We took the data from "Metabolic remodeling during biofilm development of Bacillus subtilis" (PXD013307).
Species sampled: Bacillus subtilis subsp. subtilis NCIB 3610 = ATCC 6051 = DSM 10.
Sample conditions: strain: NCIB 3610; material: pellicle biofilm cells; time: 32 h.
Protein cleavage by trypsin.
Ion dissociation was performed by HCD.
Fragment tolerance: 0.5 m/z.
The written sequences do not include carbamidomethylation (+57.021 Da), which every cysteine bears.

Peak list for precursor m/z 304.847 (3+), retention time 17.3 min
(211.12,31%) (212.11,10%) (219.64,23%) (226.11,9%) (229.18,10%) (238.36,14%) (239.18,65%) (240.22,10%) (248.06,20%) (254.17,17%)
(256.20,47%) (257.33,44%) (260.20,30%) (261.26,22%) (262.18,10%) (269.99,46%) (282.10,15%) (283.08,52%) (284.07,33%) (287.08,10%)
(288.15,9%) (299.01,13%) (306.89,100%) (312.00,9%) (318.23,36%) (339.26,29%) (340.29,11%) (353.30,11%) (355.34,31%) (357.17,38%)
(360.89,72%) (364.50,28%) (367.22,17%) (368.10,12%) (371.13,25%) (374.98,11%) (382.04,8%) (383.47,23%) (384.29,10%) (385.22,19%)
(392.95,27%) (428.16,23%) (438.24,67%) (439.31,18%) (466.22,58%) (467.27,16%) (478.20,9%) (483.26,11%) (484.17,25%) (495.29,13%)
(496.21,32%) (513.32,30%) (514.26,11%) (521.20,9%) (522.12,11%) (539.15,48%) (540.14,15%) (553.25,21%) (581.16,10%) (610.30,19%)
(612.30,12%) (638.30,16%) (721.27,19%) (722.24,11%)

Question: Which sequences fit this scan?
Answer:
  QGDVRPLK, confident

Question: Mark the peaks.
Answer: 260.20 is y2 | 299.01 is p-H2O 3+ | 306.89 is y5 2+ | 339.26 is y3-H2O | 357.17 is y3 | 364.50 is y6 2+ | 392.95 is y7 2+ | 513.32 is y4 | 514.26 is y4 isotope | 612.30 is y5

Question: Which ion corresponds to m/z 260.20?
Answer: For m/z 260.20, the assignment is y2: the last 2 residues (LK), charge 1+.